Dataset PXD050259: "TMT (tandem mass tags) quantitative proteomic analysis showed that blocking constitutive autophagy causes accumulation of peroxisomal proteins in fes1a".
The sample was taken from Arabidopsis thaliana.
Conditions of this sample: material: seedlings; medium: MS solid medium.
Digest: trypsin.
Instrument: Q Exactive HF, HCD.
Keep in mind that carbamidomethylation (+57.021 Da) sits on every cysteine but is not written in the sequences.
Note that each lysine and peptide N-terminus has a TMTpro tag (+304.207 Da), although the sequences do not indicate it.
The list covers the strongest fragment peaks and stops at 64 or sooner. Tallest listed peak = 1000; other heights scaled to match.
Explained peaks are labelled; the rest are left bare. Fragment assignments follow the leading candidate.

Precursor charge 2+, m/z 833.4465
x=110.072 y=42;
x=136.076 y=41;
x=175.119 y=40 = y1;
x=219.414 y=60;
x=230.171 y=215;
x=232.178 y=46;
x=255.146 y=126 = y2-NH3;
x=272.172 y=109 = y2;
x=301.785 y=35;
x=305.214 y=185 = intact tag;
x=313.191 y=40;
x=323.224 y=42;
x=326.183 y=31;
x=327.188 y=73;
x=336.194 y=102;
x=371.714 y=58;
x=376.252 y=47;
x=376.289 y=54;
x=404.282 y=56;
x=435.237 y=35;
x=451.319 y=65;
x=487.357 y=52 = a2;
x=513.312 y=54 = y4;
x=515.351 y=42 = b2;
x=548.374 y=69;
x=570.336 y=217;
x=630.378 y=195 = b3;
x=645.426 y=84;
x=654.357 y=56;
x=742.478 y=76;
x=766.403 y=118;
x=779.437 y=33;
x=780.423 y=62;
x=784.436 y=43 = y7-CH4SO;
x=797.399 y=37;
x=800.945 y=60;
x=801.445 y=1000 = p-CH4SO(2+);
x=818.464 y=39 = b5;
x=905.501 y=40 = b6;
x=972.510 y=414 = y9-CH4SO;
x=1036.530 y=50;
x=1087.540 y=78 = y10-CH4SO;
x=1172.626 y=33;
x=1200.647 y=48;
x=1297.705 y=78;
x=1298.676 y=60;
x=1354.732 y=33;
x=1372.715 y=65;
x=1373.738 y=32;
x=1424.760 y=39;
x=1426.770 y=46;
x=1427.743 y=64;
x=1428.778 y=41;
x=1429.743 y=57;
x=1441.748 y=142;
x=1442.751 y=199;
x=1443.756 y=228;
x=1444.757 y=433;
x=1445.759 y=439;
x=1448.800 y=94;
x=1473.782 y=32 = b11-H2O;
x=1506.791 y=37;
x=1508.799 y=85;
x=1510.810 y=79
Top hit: PLDSTSTM[Oxidation]LQPR - moderate, 80%